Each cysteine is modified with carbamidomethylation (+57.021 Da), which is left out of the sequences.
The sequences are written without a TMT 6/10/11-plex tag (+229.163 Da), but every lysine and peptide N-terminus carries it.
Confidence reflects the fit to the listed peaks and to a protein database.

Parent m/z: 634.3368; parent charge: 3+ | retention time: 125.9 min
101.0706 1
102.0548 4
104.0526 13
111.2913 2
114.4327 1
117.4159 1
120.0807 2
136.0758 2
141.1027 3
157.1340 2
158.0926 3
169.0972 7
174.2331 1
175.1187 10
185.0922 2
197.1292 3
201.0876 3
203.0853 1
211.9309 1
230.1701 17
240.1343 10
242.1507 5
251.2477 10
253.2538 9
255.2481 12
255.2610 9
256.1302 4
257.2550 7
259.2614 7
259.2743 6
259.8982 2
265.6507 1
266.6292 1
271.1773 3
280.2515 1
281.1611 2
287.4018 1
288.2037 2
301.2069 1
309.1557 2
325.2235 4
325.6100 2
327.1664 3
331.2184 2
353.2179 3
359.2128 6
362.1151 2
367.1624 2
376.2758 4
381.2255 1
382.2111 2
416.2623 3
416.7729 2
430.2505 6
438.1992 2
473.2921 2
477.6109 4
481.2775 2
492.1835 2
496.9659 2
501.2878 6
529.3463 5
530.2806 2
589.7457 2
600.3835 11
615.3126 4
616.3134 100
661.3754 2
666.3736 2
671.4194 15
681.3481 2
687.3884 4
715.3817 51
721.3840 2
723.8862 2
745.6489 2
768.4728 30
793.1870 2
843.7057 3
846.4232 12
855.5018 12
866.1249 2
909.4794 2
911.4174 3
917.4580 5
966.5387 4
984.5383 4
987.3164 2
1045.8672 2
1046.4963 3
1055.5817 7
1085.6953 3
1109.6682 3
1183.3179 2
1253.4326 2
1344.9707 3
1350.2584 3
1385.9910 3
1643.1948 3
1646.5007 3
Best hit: EAADVMAESPAAIQLR
Estimated confidence: 99%
Lower-ranked matches: -
Precursor mass error: -2.2 ppm
Bonds covered: 15 of 15
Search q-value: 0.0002
Precursor neutral mass: 1899.989 Da
Identified fragments:
175.1187	y1 +R
288.2037	y2 +L
416.2623	y3 +Q
529.3463	y4 +I
600.3835	y5 +A
671.4194	y6 +A
768.4728	y7 +P
855.5018	y8 +S
984.5383	y9 +E
1055.5817	y10 +A
359.2128	b1 +E
430.2505	b2 +A
501.2878	b3 +A
616.3134	b4 +D
715.3817	b5 +V
846.4232	b6 +M
917.4580	b7 +A
1046.4963	b8 +E
158.0926	y1-NH3
271.1773	y2-NH3
966.5387	y9-H2O
331.2184	a1
473.2921	a3
687.3884	a5
141.1027	internal PA-CO
169.0972	internal PA
185.0922	internal SP
201.0876	internal AE
203.0853	internal MA
240.1343	internal PAA
242.1507	internal IQ
256.1302	internal SPA
327.1664	internal SPAA
353.2179	internal PAAI
481.2775	internal PAAIQ
101.0706	imm Q
102.0548	imm E
104.0526	imm M
230.1701	intact tag

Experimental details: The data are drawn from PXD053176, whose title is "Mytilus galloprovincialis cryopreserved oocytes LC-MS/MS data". Derived from Mytilus galloprovincialis. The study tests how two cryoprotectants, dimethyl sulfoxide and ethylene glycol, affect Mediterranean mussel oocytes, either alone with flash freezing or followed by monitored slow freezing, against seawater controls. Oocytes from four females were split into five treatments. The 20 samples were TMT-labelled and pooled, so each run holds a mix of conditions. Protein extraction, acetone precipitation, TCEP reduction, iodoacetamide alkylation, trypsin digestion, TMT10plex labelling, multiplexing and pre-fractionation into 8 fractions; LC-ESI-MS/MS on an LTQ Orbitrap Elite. Sample details: material: oocytes; multiplexed conditions: seawater control, DMSO 1.5 M, ethylene glycol 1.5 M, each cryoprotectant with flash freezing or monitored slow freezing; fraction: 3. Proteins were proteolysed with trypsin. The spectra were recorded on LTQ Orbitrap Elite.